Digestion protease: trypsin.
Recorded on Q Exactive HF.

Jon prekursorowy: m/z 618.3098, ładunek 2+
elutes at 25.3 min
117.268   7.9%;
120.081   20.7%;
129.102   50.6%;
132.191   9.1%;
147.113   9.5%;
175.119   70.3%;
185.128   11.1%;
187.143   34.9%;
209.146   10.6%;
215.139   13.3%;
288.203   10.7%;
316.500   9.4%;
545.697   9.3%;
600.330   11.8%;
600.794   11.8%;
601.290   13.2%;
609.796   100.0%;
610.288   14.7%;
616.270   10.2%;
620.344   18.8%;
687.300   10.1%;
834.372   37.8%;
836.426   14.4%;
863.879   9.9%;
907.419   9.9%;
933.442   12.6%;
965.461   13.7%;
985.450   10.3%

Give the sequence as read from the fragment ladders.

In neutral form, the 2+ precursor at m/z 618.3098 has a mass of 1234.605 Da.

Beginning at water plus a proton (19.018), read the y ions from the C-terminus:
y1 175.119: +156.101 = R
y ion 620.344: +445.225 = residues left unassigned
y ion 836.426: +216.082 = a gap consistent with D + T, or E + S
y ion 965.461: +129.035 = E
Step from the final y ion to the whole peptide (MH+): 270.15 = a gap consistent with N + R

Stepping through the b ions from the N-terminus, beginning from a proton (1.007):
b ion 616.270: +615.263 = residues left unassigned
b ion 687.300: +71.030 = A
b ion 834.372: +147.072 = F
b ion 933.442: +99.070 = V
Beyond the last b ion, up to the whole peptide (MH+, less water): 284.16 = a gap consistent with Q + R

Between the cleavages of b 933.442 and y 175.119, by the precursor mass: 128.06 = Q

These singly charged ions give only part of the sequence: [270.15]E[216.082]AFVQR.

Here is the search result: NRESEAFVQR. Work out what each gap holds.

NR accounts for the 270.15 gap (calc. 270.144).
SE accounts for the 216.082 gap (calc. 216.075).
Total: 1234.605 Da calculated, 1234.605 Da from the precursor.

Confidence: confident, 99%
Peak identities: 175.119 y1, 620.344 y5, 836.426 y7, 965.461 y8, 616.270 b5, 687.300 b6, 834.372 b7, 933.442 b8, 609.796 prec-NH3^2, 120.081 imm(F)